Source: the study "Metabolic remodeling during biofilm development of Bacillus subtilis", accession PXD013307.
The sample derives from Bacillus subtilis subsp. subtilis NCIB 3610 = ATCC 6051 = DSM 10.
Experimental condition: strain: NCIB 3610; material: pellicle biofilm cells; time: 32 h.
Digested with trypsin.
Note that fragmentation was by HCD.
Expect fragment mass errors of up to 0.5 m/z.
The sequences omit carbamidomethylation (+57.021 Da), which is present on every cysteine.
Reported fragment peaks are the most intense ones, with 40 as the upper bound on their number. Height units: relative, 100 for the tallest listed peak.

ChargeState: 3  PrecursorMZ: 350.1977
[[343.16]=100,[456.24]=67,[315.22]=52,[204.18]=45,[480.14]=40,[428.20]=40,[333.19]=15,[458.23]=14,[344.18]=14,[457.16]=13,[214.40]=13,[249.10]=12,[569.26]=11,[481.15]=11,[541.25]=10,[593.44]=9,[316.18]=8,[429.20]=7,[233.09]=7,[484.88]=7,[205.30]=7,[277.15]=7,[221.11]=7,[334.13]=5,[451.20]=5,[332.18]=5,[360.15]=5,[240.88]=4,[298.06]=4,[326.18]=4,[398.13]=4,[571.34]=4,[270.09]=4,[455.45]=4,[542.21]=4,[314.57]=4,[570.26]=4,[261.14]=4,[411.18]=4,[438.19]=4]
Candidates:
* RGEILFEGK | 99%
Chemical formula: C47H77N13O14 | Theoretical neutral mass: 1047.5713 Da | Intensity explained: 63% | Backbone bonds with an ion: 5 of 8 | Protein: Oligopeptide transport ATP-binding protein OppD (oppD, P24136) | Residues: 70-78 | Organism: Bacillus subtilis | Precursor neutral mass: 1047.571 Da | Stretches of unproven order: R1-E3, G8-K9
Assigned peaks: 204.18: y(2); 315.22: a(3); 326.18: b(3)-NH3; 333.19: y(3); 343.16: b(3); 456.24: b(4); 457.16: b(4) 13C; 480.14: y(4); 481.15: y(4) 13C; 569.26: b(5); 570.26: b(5) 13C; 593.44: y(5)